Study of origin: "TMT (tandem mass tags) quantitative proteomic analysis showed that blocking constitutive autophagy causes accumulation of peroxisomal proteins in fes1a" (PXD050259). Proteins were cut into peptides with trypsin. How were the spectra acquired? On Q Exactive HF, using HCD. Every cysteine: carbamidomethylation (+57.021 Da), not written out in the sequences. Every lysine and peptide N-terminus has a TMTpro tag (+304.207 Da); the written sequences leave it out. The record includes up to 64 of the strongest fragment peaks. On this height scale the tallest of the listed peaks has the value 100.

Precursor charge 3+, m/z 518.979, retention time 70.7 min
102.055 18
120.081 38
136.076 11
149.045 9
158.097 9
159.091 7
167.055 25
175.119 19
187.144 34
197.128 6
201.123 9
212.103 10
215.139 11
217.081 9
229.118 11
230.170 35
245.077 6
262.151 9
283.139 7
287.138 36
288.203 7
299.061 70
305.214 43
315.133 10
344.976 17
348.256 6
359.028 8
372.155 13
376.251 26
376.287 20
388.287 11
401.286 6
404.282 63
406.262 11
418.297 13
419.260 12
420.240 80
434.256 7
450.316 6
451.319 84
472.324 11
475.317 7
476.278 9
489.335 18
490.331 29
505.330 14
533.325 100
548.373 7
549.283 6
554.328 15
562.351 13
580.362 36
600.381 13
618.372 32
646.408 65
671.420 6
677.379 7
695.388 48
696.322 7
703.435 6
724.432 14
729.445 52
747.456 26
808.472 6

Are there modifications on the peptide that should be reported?
Modifications to report: none.

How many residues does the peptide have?
Residues: 8.

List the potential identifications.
{"DLLTLDEK": 0.99}

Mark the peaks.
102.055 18 E immonium
120.081 38 n/a
136.076 11 n/a
149.045 9 n/a
158.097 9 n/a
159.091 7 n/a
167.055 25 n/a
175.119 19 n/a
187.144 34 n/a
197.128 6 n/a
201.123 9 n/a
212.103 10 n/a
215.139 11 n/a
217.081 9 n/a
229.118 11 n/a
230.170 35 n/a
245.077 6 n/a
262.151 9 n/a
283.139 7 n/a
287.138 36 n/a
288.203 7 n/a
299.061 70 n/a
305.214 43 intact tag
315.133 10 n/a
344.976 17 n/a
348.256 6 n/a
359.028 8 n/a
372.155 13 n/a
376.251 26 n/a
376.287 20 n/a
388.287 11 n/a
401.286 6 n/a
404.282 63 n/a
406.262 11 n/a
418.297 13 n/a
419.260 12 n/a
420.240 80 b1
434.256 7 n/a
450.316 6 n/a
451.319 84 y1
472.324 11 n/a
475.317 7 n/a
476.278 9 n/a
489.335 18 n/a
490.331 29 n/a
505.330 14 a2
533.325 100 b2
548.373 7 n/a
549.283 6 n/a
554.328 15 n/a
562.351 13 y2-H2O
580.362 36 y2
600.381 13 n/a
618.372 32 n/a
646.408 65 b3
671.420 6 n/a
677.379 7 y3-H2O
695.388 48 y3
696.322 7 n/a
703.435 6 n/a
724.432 14 n/a
729.445 52 b4-H2O
747.456 26 b4
808.472 6 y4
Apparently also in the isolation window: AIELPNAM[Oxidation]ENAGAALIR (4+), giving y1 175.12, y2 288.20, y3 401.29, y4 472.32, b2 489.34, y6 600.38, y7 671.42